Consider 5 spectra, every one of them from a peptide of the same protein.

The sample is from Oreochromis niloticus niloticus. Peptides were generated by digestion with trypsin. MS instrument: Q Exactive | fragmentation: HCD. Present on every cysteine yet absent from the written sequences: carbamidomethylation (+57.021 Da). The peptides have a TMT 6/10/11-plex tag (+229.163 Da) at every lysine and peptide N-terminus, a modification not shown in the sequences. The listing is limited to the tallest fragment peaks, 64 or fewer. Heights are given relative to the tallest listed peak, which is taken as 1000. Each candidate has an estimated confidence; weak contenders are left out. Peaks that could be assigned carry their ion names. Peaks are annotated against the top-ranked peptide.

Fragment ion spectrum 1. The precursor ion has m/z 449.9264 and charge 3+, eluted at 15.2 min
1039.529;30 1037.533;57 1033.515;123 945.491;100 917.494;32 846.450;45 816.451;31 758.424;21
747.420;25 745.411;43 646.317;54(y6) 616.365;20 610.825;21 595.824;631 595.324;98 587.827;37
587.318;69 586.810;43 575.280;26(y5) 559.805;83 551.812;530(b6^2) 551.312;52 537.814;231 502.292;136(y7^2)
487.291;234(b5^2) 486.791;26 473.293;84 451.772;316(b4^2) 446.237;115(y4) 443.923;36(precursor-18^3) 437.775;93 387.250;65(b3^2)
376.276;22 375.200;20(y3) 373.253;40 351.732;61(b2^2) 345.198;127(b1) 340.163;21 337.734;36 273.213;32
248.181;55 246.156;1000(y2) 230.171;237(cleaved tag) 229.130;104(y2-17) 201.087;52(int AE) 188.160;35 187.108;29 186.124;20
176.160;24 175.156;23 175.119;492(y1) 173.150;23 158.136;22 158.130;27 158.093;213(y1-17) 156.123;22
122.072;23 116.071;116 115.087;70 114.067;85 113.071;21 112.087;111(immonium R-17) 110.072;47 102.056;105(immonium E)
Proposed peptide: DKAEAEAR (confidence 99%)

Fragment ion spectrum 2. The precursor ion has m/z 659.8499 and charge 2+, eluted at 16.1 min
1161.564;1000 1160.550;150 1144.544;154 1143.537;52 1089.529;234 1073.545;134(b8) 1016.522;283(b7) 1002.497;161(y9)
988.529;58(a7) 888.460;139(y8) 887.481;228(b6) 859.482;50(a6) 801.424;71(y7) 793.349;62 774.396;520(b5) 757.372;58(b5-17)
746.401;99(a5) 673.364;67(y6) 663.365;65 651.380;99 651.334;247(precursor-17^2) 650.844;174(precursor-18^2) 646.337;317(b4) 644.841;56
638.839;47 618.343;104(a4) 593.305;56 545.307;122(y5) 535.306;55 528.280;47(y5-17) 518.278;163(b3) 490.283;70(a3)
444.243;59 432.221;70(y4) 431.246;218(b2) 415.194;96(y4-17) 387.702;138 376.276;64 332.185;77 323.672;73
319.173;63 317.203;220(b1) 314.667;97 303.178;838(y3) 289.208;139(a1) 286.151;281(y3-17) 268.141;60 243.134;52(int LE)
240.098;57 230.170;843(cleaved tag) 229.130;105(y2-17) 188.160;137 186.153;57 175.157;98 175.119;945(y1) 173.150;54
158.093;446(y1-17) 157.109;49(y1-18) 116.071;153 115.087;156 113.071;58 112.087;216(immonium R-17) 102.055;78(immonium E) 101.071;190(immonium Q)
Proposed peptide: SNSQQLEGAR (confidence 99%)

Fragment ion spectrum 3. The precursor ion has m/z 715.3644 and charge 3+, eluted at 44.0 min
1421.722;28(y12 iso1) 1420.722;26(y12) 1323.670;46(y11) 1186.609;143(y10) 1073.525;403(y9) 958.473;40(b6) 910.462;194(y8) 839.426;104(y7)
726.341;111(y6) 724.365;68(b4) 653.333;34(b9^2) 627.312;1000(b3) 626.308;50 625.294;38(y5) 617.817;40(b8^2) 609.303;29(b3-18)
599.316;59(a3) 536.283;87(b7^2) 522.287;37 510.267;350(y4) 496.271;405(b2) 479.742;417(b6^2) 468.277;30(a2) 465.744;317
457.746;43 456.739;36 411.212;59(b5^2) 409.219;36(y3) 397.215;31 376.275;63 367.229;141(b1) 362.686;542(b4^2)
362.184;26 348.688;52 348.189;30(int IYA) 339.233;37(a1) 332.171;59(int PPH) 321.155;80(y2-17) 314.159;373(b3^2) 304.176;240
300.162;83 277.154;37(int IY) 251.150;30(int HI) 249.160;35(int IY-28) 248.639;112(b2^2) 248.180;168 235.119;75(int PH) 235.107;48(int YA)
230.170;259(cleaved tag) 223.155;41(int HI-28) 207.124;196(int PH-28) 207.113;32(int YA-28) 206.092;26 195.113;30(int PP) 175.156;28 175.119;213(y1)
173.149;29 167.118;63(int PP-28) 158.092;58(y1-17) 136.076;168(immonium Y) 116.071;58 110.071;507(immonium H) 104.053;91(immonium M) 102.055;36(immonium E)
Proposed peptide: HEMPPHIYAITDTAYR (confidence 99%)

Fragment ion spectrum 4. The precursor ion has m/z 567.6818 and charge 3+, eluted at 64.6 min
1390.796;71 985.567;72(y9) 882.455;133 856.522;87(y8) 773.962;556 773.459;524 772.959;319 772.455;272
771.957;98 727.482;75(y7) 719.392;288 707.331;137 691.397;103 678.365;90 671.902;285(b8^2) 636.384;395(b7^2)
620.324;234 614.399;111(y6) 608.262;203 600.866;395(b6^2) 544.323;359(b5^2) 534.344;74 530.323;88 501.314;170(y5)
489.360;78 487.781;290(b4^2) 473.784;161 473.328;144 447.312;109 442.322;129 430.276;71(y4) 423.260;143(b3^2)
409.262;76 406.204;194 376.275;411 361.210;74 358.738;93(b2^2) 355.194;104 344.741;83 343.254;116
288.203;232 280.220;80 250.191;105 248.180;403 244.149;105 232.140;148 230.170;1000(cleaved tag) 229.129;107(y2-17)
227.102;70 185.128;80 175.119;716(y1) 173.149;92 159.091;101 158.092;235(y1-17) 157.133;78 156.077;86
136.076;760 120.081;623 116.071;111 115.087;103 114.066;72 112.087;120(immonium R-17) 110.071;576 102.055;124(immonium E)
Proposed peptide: KEEELLAALAR (confidence 99%)

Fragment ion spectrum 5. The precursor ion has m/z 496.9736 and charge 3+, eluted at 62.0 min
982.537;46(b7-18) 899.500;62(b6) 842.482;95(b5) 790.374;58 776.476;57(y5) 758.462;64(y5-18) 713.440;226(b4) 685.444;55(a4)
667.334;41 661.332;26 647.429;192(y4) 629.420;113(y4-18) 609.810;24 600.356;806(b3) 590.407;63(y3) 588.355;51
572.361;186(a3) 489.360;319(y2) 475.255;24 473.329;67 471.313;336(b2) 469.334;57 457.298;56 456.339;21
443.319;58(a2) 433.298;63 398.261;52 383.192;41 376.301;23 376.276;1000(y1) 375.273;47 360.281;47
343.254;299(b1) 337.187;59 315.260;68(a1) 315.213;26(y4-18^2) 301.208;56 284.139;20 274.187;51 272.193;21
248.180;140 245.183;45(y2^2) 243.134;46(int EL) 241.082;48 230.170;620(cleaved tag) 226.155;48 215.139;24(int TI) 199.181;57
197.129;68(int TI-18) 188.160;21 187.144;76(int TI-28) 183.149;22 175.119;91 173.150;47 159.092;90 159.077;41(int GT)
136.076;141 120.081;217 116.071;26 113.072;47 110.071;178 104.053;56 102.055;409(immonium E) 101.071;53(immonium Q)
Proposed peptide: LQELEGTIK (confidence 99%)

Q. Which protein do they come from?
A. Myosin-9 (MYH9, A0A669EV78).